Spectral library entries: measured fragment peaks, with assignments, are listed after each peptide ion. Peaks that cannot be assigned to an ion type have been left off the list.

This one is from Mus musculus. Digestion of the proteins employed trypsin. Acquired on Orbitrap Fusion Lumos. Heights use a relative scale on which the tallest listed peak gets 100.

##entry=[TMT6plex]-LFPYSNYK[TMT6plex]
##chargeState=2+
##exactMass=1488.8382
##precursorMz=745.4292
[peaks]
120.081: 6 "Imm-F"
136.076: 6 "Imm-Y"
230.171: 100 "cleaved tag"
233.129: 7 "int(PY-CO)"
261.124: 3 "int(PY)"
315.260: 34 "a1"
343.255: 56 "b1"
348.156: 3 "int(PYS)"
376.277: 20 "y1"
462.200: 3 "int(PYSN)"
462.329: 13 "a2"
490.324: 26 "b2"
539.340: 12 "y2"
625.263: 2 "int(PYSNY)"
653.384: 7 "y3"
722.446: 3 "a4"
740.416: 15 "y4"
750.441: 3 "b4"
837.472: 2 "b5"
903.479: 7 "y5"
951.515: 3 "b6"
983.507: 2 "y6-NH3"
1000.532: 24 "y6"
1147.600: 7 "y7"
//
Reliability: 99%

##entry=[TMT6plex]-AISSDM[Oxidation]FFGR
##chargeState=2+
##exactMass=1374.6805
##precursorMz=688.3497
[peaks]
120.081: 32 "Imm-F"
158.093: 8 "y1-NH3"
175.119: 21 "y1"
230.171: 100 "cleaved tag"
273.213: 13 "a1"
301.208: 18 "b1"
414.292: 7 "b2"
473.330: 5 "a3"
501.325: 6 "b3"
609.316: 21 "y5-CH4SO"
656.350: 30 "precursor-CH4SO²⁺"
703.384: 22 "b5"
786.420: 10 "b6-CH4SO"
898.408: 5 "y8-CH4SO"
933.489: 5 "b7-CH4SO"
1011.493: 6 "y9-CH4SO"
//
Reliability: 99%

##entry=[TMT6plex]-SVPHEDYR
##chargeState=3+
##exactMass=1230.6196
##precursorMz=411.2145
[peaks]
136.076: 25 "Imm-Y"
158.093: 13 "y1-NH3"
175.119: 33 "y1"
230.171: 50 "cleaved tag"
235.119: 7 "int(PH)"
267.109: 6 "int(HE)"
289.208: 14 "a1"
317.203: 67 "b1"
321.156: 10 "y2-NH3"
338.183: 77 "y2"
388.276: 33 "a2"
398.260: 8 "b2-H2O"
416.271: 100 "b2"
453.210: 6 "y3"
582.253: 7 "y4"
719.311: 8 "y5"
//
Reliability: 99%

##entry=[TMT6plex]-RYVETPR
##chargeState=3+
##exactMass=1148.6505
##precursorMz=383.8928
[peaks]
136.076: 100 "Imm-Y"
158.093: 34 "y1-NH3"
175.119: 96 "y1"
193.640: 55 "b1²⁺"
230.171: 33 "cleaved tag"
255.146: 91 "y2-NH3"
272.173: 58 "y2"
275.172: 17 "b2²⁺"
324.706: 17 "b3²⁺"
373.220: 29 "y3"
386.272: 10 "b1"
389.228: 47 "b4²⁺"
484.253: 32 "y4-H2O"
502.263: 43 "y4"
532.310: 79 "b2-NH3"
601.332: 18 "y5"
631.378: 26 "b3-NH3"
764.395: 20 "y6"
//
Reliability: 99%